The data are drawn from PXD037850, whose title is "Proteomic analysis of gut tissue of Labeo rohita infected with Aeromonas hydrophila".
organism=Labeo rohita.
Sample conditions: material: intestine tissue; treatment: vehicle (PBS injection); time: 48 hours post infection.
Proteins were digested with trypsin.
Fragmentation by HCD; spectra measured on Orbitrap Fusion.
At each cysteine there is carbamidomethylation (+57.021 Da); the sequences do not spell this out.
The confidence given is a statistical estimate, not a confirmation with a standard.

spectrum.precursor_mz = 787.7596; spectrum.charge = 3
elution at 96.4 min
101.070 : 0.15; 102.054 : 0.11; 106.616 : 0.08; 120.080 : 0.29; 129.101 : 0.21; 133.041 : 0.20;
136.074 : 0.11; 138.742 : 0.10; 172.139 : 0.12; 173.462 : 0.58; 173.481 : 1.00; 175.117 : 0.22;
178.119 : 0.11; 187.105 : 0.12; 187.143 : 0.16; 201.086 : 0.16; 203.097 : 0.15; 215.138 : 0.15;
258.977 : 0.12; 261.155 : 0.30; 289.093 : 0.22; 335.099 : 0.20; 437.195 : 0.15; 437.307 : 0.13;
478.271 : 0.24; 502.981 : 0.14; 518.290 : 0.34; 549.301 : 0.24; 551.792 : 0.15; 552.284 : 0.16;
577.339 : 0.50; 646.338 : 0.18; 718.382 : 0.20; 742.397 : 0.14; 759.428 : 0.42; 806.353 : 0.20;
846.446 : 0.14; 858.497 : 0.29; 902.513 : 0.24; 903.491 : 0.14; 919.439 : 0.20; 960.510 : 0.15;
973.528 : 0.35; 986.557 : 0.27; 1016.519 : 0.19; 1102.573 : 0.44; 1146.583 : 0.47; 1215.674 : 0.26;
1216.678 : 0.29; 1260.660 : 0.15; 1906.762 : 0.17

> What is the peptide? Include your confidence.
VQLHVPDLAELCQVLQSGLNK 99%

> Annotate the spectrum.
261.16	y2
518.29	y5
646.34	y6
759.43	y7
858.50	y8
986.56	y9
1146.58	y10
478.27	b4
577.34	b5
902.51	b8
973.53	b9
1102.57	b10
551.79	b10^2
1215.67	b11
129.10	y1-18
742.40	y7-17
101.07	imm. Q
102.05	imm. E
133.04	imm. C(cam)
1216.68	b11 13C

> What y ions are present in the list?
y2, y5, y6, y7, y8, y9 and y10.

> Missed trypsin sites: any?
It has none.

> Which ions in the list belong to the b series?
b4, b5, b8, b9, b10 and b11.